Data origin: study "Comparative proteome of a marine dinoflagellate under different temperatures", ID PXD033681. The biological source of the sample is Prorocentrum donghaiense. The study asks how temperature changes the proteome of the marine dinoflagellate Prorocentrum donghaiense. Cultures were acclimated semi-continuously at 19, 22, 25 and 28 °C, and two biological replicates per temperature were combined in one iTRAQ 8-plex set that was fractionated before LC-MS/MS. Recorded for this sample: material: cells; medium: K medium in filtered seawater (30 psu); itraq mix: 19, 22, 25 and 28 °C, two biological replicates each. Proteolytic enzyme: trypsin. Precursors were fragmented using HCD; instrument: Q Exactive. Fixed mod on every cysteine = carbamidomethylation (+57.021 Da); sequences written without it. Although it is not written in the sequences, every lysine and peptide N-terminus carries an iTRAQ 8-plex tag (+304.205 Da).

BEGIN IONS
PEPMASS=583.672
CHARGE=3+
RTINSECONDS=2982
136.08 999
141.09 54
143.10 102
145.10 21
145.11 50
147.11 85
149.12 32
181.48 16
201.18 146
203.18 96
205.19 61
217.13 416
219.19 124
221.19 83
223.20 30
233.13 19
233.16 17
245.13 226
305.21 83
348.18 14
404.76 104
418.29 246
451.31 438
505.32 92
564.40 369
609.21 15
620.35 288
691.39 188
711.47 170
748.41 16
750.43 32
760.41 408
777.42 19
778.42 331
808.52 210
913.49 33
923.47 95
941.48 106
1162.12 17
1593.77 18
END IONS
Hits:
1. LSDASYPFLK	99%
Calculated monoisotopic mass: 1747.9970 Da
Backbone bonds with an ion: 9 of 9
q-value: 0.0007
Observed mass: 1747.994 Da
Interpreted peaks: 136.08 -> imm Y | 451.31 -> y1 | 217.13 -> int. PF-28 | 760.41 -> b5-18 | 564.40 -> y2 | 778.42 -> b5 | 620.35 -> b3 | 418.29 -> b1 | 245.13 -> int. PF | 808.52 -> y4 | 691.39 -> b4 | 711.47 -> y3 | 941.48 -> b6 | 404.76 -> y4^2+ | 923.47 -> b6-18 | 505.32 -> b2 | 305.21 -> tag ion | 750.43 -> a5